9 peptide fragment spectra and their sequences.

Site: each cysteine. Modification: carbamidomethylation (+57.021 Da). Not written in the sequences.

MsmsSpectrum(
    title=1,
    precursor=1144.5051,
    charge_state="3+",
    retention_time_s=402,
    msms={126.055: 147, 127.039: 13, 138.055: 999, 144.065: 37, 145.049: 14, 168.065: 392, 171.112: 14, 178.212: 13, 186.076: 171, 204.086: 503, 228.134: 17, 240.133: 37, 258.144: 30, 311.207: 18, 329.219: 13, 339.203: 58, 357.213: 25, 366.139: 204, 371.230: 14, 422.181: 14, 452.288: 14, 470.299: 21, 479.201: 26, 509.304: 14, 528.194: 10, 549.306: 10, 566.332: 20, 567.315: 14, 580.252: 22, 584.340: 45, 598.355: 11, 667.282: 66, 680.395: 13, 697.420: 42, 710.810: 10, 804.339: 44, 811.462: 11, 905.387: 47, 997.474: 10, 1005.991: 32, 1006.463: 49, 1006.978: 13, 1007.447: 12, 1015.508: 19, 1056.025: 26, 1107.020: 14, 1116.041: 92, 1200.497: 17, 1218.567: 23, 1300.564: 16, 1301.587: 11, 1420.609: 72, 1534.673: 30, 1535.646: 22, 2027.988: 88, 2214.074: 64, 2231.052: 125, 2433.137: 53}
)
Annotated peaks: 422.181 is y3 +SCR; 479.201 is y4 +G; 580.252 is y5 +T; 667.282 is y6 +S; 804.339 is y7 +H; 905.387 is y8 +T; 171.112 is b2 +VA; 258.144 is b3 +S; 357.213 is b4 +V; 470.299 is b5 +I; 584.340 is b6 +N; 697.420 is b7 +I; 811.462 is b8 +N; 1200.497 is y11-NH3; 240.133 is b3-H2O; 339.203 is b4-H2O; 452.288 is b5-H2O; 566.332 is b6-H2O; 567.315 is b6-NH3; 680.395 is b7-NH3; 329.219 is a4; 138.055 is HexNAc fragment oxonium; 144.065 is HexNAc fragment oxonium; 168.065 is HexNAc-2H2O oxonium; 186.076 is HexNAc-H2O oxonium; 204.086 is HexNAc oxonium; 366.139 is HexHexNAc oxonium; 528.194 is Hex2HexNAc oxonium; 1116.041 is Y1++; 2027.988 is Y0; 2231.052 is Y1; 228.134 is int IN; 371.230 is int ASVI
Sequences that fit:
1) VASVININPNTTHSTGSCR with an N-glycan of about 1404 Da, composition not settled 90%

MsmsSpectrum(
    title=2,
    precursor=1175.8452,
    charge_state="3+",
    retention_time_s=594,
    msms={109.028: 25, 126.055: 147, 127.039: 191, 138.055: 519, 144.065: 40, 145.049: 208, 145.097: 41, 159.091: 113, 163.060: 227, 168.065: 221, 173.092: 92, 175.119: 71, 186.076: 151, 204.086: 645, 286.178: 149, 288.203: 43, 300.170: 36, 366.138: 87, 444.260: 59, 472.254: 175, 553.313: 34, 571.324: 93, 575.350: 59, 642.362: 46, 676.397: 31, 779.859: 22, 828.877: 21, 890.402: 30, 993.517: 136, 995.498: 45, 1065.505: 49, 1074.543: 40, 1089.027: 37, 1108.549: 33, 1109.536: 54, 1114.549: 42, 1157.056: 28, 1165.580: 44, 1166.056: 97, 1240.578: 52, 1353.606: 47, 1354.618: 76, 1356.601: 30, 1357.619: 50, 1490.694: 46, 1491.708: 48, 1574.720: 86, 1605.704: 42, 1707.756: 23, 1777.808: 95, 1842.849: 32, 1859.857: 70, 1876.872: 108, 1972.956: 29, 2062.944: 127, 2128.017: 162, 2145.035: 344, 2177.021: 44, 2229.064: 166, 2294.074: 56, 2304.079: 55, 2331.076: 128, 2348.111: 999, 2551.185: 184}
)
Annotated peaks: 175.119 is y1 +R; 288.203 is y2 +L; 575.350 is y5 +STV; 676.397 is y6 +T; 1574.720 is y14; 1859.857 is y16 +WV; 1972.956 is y17 +L; 173.092 is b2 +TA; 286.178 is b3 +L; 472.254 is b4 +W; 571.324 is b5 +V; 642.362 is b6 +A; 995.498 is b9 +TDH; 1109.536 is b10 +N; 1240.578 is b11 +M; 828.877 is y15-NH3++; 1842.849 is y16-NH3; 553.313 is b5-H2O; 145.097 is a2; 444.260 is a4; 138.055 is HexNAc fragment oxonium; 144.065 is HexNAc fragment oxonium; 168.065 is HexNAc-2H2O oxonium; 186.076 is HexNAc-H2O oxonium; 204.086 is HexNAc oxonium; 366.138 is HexHexNAc oxonium; 2145.035 is Y0; 2348.111 is Y1; 2551.185 is Y2; 300.170 is int LW; 159.091 is immonium W
Sequences that fit:
1) TALWVATDHNMDN[Glycan:HexNAc2Hex6]TSTVLR via the M+2 peak 90%
Modified residues: an N-glycan of composition HexNAc2Hex6 on N13
Share of listed intensity explained: 63%

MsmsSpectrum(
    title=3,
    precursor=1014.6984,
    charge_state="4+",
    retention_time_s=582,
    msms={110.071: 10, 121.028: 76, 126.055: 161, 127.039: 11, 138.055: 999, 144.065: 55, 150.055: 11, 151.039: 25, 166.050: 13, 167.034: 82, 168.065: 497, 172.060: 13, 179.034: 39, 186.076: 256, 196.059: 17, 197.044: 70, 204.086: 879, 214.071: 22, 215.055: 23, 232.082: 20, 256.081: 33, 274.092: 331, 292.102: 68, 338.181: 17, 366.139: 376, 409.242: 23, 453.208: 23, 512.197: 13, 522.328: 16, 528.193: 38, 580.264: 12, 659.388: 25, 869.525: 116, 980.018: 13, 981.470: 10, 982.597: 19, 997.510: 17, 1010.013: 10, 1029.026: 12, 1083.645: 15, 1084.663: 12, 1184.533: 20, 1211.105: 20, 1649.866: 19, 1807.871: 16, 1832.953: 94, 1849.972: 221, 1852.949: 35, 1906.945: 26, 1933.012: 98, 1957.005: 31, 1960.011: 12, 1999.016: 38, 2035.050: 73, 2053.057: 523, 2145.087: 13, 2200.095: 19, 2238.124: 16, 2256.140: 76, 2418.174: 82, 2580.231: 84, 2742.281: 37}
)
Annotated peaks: 409.242 is y3 +YVK; 522.328 is y4 +L; 659.388 is y5 +H; 869.525 is y7 +PL; 982.597 is y8 +L; 1083.645 is y9 +T; 1649.866 is y14; 338.181 is b3 +LSH; 453.208 is b4 +D; 981.470 is b9; 138.055 is HexNAc fragment oxonium; 144.065 is HexNAc fragment oxonium; 168.065 is HexNAc-2H2O oxonium; 186.076 is HexNAc-H2O oxonium; 204.086 is HexNAc oxonium; 274.092 is NeuAc-H2O oxonium; 292.102 is NeuAc oxonium; 366.139 is HexHexNAc oxonium; 512.197 is HexHexNAcFuc oxonium; 528.193 is Hex2HexNAc oxonium; 1849.972 is Y0; 2053.057 is Y1; 2256.140 is Y2; 2418.174 is Y3; 2580.231 is Y4; 2742.281 is Y5; 110.071 is immonium H
Sequences that fit:
1) LSHDANETLPLHLYVK, glycosylated (about 2206 Da of glycan, composition uncertain) 90%

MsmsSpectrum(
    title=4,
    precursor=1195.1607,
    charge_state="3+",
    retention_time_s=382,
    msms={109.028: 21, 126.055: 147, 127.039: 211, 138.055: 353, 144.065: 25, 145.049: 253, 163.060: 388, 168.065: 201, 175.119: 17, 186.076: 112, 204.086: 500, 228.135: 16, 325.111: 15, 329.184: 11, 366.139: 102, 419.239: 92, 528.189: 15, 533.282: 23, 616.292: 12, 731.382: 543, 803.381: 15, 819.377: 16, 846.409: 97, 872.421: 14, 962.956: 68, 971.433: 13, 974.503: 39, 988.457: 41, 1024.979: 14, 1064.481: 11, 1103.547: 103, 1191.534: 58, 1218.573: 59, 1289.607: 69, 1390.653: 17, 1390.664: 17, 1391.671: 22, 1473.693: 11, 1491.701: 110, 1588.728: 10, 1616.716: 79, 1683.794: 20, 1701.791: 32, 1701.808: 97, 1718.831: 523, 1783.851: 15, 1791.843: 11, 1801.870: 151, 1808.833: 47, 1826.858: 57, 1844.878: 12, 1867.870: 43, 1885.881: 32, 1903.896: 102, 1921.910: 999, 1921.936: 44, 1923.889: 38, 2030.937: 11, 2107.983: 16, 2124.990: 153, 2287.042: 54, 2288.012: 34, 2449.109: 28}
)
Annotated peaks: 175.119 is y1 +R; 419.239 is y3 +PF; 533.282 is y4 +N; 731.382 is y6 +PT; 846.409 is y7 +D; 974.503 is y8 +K; 1103.547 is y9 +E; 1218.573 is y10 +D; 1289.607 is y11 +A; 1390.664 is y12 +T; 1491.701 is y13 +T; 803.381 is y14++ +N; 228.135 is b2 +IN; 329.184 is b3 +T; 616.292 is b6 +TAD; 988.457 is b9 +EKD; 1473.693 is y13-H2O; 1588.728 is y14-NH3; 971.433 is b9-NH3; 138.055 is HexNAc fragment oxonium; 144.065 is HexNAc fragment oxonium; 168.065 is HexNAc-2H2O oxonium; 186.076 is HexNAc-H2O oxonium; 204.086 is HexNAc oxonium; 366.139 is HexHexNAc oxonium; 528.189 is Hex2HexNAc oxonium; 1718.831 is Y0; 1921.910 is Y1; 2124.990 is Y2; 2287.042 is Y3; 2449.109 is Y4; 1391.671 is y12 13C
Sequences that fit:
1) IN[Glycan:HexNAc2Hex9]TTADEKDPTNPFR 90%
Modified residues: an N-glycan of composition HexNAc2Hex9 on N2
Share of listed intensity explained: 68%

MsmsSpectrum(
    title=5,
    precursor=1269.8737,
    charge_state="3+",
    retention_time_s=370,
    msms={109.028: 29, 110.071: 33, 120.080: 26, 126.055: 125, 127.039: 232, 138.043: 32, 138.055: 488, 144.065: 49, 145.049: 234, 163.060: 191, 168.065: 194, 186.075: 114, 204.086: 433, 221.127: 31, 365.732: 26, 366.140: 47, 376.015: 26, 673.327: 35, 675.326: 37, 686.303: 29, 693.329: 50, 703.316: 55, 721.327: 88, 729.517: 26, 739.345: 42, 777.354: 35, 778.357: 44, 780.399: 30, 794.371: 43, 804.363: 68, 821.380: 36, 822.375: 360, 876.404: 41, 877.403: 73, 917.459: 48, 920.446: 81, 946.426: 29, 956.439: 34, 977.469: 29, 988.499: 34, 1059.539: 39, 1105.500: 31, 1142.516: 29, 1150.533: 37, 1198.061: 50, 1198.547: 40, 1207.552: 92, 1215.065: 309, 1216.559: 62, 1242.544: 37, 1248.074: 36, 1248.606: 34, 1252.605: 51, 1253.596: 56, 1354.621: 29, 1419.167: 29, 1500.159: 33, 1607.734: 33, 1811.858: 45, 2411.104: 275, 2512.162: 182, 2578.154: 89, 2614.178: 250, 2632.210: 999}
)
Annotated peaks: 673.327 is y6; 946.426 is y8 +CL; 1059.539 is y9 +I; 1607.734 is y14; 721.327 is b6; 822.375 is b7 +T; 1105.500 is b10 +PGE; 1242.544 is b11 +H; 703.316 is b6-H2O; 221.127 is a2; 693.329 is a6; 138.055 is HexNAc fragment oxonium; 144.065 is HexNAc fragment oxonium; 168.065 is HexNAc-2H2O oxonium; 186.075 is HexNAc-H2O oxonium; 204.086 is HexNAc oxonium; 366.140 is HexHexNAc oxonium; 1215.065 is Y0++; 2632.210 is Y1; 110.071 is immonium H; 120.080 is immonium F
Sequences that fit:
1) FTFTSHTPGEHQICLHSN[Glycan:HexNAc2Hex6]STK 90%
Modified residues: an N-glycan of composition HexNAc2Hex6 on N18
Share of listed intensity explained: 53%

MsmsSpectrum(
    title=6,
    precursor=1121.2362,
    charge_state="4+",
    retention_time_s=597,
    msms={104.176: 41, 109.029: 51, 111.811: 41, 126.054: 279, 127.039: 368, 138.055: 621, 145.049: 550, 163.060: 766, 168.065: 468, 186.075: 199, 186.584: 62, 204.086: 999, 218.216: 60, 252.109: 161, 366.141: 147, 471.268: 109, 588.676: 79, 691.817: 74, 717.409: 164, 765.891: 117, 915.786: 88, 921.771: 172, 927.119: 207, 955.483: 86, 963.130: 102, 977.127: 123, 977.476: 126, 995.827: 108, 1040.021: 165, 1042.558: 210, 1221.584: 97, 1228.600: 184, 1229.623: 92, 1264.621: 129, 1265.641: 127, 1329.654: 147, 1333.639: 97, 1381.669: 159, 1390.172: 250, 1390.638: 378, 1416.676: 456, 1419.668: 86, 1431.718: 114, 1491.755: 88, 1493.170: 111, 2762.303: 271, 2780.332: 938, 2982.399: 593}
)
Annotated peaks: 471.268 is y5; 717.409 is y7 +FV; 1042.558 is y10 +STH; 1228.600 is y12 +GE; 1329.654 is y13 +T; 1416.676 is y14 +S; 1264.621 is y25++; 252.109 is b2 +NH; 138.055 is HexNAc fragment oxonium; 168.065 is HexNAc-2H2O oxonium; 186.075 is HexNAc-H2O oxonium; 204.086 is HexNAc oxonium; 366.141 is HexHexNAc oxonium; 927.119 is Y0+++; 1390.172 is Y0++; 2982.399 is Y1
Sequences that fit:
1) N[Glycan:HexNAc2Hex8]HSSYLGYSVAAISTGESTHFVAGAPR 90%
Modified residues: an N-glycan of composition HexNAc2Hex8 on N1
Share of listed intensity explained: 46%

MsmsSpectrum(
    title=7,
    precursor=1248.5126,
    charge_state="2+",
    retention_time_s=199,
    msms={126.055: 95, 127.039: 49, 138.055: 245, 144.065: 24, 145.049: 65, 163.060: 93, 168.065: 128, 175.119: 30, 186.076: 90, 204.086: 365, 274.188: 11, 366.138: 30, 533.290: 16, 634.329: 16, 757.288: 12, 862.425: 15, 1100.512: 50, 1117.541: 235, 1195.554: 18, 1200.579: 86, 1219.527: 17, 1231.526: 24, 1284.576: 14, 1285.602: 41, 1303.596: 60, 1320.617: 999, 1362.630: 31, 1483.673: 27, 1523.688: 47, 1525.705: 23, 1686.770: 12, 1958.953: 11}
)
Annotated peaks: 175.119 is y1 +R; 274.188 is y2 +V; 533.290 is y4 +CV; 634.329 is y5 +T; 862.425 is y7 +NN; 138.055 is HexNAc fragment oxonium; 144.065 is HexNAc fragment oxonium; 168.065 is HexNAc-2H2O oxonium; 186.076 is HexNAc-H2O oxonium; 204.086 is HexNAc oxonium; 366.138 is HexHexNAc oxonium; 1117.541 is Y0; 1320.617 is Y1; 1523.688 is Y2
Sequences that fit:
1) GPTNNTCVVR with an N-glycan of composition HexNAc2Hex6 (+1378.476 Da); the site is not settled 90%

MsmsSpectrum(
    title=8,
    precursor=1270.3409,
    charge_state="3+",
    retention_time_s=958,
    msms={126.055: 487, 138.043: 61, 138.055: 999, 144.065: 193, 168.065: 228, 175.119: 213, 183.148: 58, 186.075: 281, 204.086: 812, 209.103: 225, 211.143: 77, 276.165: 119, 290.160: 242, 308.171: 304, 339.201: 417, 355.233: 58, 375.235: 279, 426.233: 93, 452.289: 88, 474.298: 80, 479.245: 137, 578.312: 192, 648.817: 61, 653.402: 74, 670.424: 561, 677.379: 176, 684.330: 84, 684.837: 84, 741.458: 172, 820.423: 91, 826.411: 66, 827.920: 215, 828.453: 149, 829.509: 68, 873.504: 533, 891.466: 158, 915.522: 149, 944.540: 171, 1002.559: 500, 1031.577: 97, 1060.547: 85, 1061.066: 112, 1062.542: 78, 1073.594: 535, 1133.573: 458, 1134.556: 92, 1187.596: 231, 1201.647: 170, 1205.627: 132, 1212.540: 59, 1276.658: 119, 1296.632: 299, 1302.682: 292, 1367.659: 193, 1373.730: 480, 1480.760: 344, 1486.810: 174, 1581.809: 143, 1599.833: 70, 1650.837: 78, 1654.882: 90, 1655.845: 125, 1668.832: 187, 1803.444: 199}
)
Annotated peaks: 175.119 is y1 +R; 276.165 is y2 +T; 375.235 is y3 +V; 474.298 is y4 +V; 670.424 is y6 +PV; 741.458 is y7 +A; 915.522 is y9 +SS; 1002.559 is y10 +S; 1073.594 is y11 +A; 1201.647 is y12 +Q; 1302.682 is y13 +T; 1373.730 is y14 +A; 1486.810 is y15 +L; 209.103 is b2 +HA; 308.171 is b3 +V; 820.423 is b8; 891.466 is b9 +A; 1062.542 is b11 +GN; 1133.573 is b12 +A; 1296.632 is b13 +Y; 648.817 is b13++; 1367.659 is b14 +A; 684.330 is b14++; 1480.760 is b15 +L; 1581.809 is b16 +T; 1668.832 is b17 +S; 1060.547 is b21++; 653.402 is y6-NH3; 290.160 is b3-H2O; 1650.837 is b17-H2O; 826.411 is b17-NH3++; 138.055 is HexNAc fragment oxonium; 144.065 is HexNAc fragment oxonium; 168.065 is HexNAc-2H2O oxonium; 186.075 is HexNAc-H2O oxonium; 204.086 is HexNAc oxonium; 1803.444 is Y0++; 183.148 is int PL-CO; 211.143 is int PL; 339.201 is int PLQ; 355.233 is int LQL; 426.233 is int SPLQ; 684.837 is b14++ 13C
Sequences that fit:
1) HAVPTNSLAGNAYALTSPLQLLATQASSSAPVVVTR, carrying O-linked sugar of composition HexNAc1 (+203.079 Da) at an undetermined site 90%

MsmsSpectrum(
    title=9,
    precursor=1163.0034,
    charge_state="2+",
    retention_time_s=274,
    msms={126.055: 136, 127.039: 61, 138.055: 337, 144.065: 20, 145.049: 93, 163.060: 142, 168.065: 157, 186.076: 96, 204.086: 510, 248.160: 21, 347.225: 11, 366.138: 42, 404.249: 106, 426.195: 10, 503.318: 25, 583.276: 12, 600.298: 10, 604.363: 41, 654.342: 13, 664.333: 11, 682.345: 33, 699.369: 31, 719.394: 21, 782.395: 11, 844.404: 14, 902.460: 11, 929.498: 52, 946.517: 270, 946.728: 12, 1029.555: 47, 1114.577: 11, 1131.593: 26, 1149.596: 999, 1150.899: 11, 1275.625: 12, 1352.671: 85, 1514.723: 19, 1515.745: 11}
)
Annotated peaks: 248.160 is y2 +TK; 347.225 is y3 +V; 404.249 is y4 +G; 503.318 is y5 +V; 604.363 is y6 +T; 719.394 is y7 +D; 600.298 is b6; 699.369 is b7 +V; 426.195 is b4-H2O; 583.276 is b6-NH3; 682.345 is b7-NH3; 782.395 is b8-H2O; 138.055 is HexNAc fragment oxonium; 144.065 is HexNAc fragment oxonium; 168.065 is HexNAc-2H2O oxonium; 186.076 is HexNAc-H2O oxonium; 204.086 is HexNAc oxonium; 366.138 is HexHexNAc oxonium; 946.517 is Y0; 1149.596 is Y1; 1352.671 is Y2; 1514.723 is Y3
Sequences that fit:
1) LN[Glycan:HexNAc2Hex6]DTVGVTK 90%
Modified residues: an N-glycan of composition HexNAc2Hex6 on N2
Share of listed intensity explained: 81%

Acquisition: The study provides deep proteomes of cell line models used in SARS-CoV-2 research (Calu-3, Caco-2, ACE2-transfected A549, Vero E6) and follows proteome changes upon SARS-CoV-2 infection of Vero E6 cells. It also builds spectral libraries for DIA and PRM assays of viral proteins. The digest was prepared with trypsin. Instrument used: Orbitrap Fusion Lumos.